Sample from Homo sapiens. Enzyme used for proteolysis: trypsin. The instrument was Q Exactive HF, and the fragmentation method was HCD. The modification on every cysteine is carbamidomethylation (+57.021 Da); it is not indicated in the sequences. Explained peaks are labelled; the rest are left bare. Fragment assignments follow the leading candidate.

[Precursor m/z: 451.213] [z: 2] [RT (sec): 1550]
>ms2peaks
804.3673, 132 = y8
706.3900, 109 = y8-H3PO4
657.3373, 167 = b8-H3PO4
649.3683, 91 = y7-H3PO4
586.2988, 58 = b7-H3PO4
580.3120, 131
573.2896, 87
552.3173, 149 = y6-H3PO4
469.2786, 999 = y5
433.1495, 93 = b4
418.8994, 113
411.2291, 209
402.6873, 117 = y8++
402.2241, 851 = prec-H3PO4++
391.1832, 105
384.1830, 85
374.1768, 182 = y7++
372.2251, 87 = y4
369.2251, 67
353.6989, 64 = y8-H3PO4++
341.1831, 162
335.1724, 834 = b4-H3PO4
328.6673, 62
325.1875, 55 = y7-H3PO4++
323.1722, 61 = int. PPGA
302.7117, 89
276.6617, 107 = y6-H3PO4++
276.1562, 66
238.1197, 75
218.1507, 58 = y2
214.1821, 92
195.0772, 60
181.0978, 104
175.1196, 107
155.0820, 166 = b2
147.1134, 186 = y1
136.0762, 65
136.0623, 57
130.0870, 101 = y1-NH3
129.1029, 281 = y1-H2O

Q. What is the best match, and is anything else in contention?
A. PGPT(+79.97)PPGAK (confidence 0.99)

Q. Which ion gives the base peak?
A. What appears at m/z 469.2786 is y5, namely the last 5 residues (PPGAK), charge 1+.